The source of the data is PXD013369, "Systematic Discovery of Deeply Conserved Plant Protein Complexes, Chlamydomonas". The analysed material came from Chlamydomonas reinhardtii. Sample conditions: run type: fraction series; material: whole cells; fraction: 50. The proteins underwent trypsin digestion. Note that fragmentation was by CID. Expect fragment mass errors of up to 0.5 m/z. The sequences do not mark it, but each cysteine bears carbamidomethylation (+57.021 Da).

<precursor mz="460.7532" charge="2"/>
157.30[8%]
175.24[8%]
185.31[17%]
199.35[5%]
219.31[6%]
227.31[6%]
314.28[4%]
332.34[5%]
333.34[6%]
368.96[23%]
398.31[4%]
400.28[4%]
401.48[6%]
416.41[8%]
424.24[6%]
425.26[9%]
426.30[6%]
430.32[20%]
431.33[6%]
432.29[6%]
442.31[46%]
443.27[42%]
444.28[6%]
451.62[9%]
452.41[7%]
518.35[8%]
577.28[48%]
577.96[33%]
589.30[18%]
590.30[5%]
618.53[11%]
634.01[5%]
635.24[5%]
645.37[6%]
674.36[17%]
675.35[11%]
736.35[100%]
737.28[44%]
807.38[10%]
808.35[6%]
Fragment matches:
ion	m/z
y2	333.34
y4	518.35
y5	589.30
y6	736.35
y6²⁺	368.96
y7	807.38
b2	185.31
b3	332.34
b3-H2O	314.28
a2	157.30
parent-H2O²⁺	451.62
y5+i	590.30
y6+i	737.28
y7+i	808.35
Top hit: LAFANAWK [0.98]
Modified residues: none; Monoisotopic mass: 919.4916 Da; Precursor error: +0.3 ppm; Explained intensity: 44%; Cleavages seen: 5 of 7; Taxon: Chlamydomonas reinhardtii; Measured neutral mass: 919.492 Da